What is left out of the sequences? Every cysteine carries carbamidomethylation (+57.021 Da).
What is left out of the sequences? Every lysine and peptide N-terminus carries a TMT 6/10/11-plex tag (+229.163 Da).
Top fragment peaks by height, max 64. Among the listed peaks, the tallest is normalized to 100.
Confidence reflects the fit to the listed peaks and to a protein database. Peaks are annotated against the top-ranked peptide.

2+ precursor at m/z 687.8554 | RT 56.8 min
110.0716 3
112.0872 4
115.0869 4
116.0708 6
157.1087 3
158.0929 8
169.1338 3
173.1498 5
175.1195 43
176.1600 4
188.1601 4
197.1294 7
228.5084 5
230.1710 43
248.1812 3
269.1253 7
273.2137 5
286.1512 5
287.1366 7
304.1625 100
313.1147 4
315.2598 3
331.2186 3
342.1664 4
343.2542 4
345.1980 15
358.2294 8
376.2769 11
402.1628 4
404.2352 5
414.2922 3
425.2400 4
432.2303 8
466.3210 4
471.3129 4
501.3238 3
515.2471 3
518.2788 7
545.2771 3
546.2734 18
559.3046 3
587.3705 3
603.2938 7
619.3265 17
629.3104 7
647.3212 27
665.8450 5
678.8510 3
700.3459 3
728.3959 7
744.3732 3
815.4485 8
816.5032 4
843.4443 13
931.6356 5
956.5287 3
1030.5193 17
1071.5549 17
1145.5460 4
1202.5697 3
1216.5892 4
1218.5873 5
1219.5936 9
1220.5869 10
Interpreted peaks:
112.0872 → Imm-R-NH3
157.1087 → y1-H2O
158.0929 → y1-NH3
169.1338 → internal PV-CO
175.1195 → y1
197.1294 → internal PV
230.1710 → cleaved tag
286.1512 → y2-H2O
287.1366 → y2-NH3
304.1625 → y2
345.1980 → b1
402.1628 → y3-NH3
404.2352 → a2
425.2400 → internal PVLD
432.2303 → b2
515.2471 → y4-NH3
518.2788 → a3
546.2734 → b3
619.3265 → a4
629.3104 → b4-H2O
647.3212 → b4
678.8510 → parent-H2O 2+
728.3959 → y6
744.3732 → b5
815.4485 → a6
843.4443 → b6
956.5287 → b7
1030.5193 → y9
1071.5549 → b8
Potential peptides:
1) DSNTPVLDER, probability 99%
Modifications: only the fixed ones | Molecular formula: C54[13C]4H96N15[15N]O22 | Theoretical neutral mass: 1373.6990 Da | Precursor mass error: -2.0 ppm | Bond coverage: 9 of 9 | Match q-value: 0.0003 | Measured neutral mass: 1373.696 Da | Order not fixed by the main ion series: none

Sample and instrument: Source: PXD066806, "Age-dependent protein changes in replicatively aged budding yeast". The sample originates from Saccharomyces cerevisiae. Recorded for this sample: strain: BY4743 (diploid); material: isolated nuclei. Digestion: trypsin. Mass spectrometer used: Q Exactive.